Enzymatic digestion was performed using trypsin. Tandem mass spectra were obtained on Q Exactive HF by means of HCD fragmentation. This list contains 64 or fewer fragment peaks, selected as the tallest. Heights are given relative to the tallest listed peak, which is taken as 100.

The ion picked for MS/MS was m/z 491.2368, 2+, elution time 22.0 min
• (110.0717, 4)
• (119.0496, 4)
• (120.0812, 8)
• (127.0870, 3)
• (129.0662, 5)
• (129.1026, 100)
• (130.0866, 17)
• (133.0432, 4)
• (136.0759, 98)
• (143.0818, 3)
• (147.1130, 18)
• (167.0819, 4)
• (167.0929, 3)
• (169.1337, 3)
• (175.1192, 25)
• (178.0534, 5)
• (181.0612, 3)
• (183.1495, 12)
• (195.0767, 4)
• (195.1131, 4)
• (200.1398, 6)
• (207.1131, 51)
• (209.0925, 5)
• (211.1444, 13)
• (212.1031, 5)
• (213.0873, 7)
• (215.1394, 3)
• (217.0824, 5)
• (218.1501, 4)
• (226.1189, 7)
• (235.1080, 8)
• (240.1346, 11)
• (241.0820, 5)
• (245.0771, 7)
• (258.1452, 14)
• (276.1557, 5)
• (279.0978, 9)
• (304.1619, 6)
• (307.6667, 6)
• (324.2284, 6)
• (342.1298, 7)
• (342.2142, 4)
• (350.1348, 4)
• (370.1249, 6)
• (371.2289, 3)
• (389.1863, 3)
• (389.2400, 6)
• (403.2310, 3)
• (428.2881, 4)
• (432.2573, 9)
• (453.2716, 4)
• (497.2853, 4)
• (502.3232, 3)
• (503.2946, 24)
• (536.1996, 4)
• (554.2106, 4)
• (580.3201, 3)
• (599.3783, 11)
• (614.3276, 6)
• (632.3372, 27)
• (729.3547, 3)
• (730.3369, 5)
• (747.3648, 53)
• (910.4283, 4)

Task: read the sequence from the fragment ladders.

With m/z 491.2368 and charge 2+, the precursor has a neutral mass of 980.459 Da.

Take water plus a proton (19.018) as the start and read the y series from the C-terminus:
y1 175.1192: +156.1014 = R
y2 304.1619: +129.0427 = E
y3 432.2573: +128.0954 = K
y4 503.2946: +71.0373 = A
y5 632.3372: +129.0426 = E
y6 747.3648: +115.0276 = D
y7 910.4283: +163.0635 = Y
Gap from the last y ion to MH+: 71.04 = A

The b ladder begins at 1.007 (a proton) and is read from the N-terminus:
b2 235.1080: +234.1007 = a mass that would fit A + Y, or F + S, or H + P
b3 350.1348: +115.0268 = D

For the matched peptide, AYDEAKER, the calculated mass is 980.456 Da.

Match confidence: very strong, 99%
Peaks accounted for:
- 136.0759: imm Y
- 747.3648: y6
- 207.1131: a2
- 632.3372: y5
- 175.1192: y1
- 503.2946: y4
- 258.1452: internal-KE
- 240.1346: internal-KE-H2O
- 279.0978: internal-YD
- 432.2573: y3
- 235.1080: b2
- 245.0771: internal-DE
- 614.3276: y5-H2O
- 304.1619: y2
- 200.1398: internal-AK
- 307.6667: y5-H2O++
- 730.3369: y6-NH3
- 217.0824: internal-DE-CO
- 350.1348: b3
- 910.4283: y7
- 729.3547: y6-H2O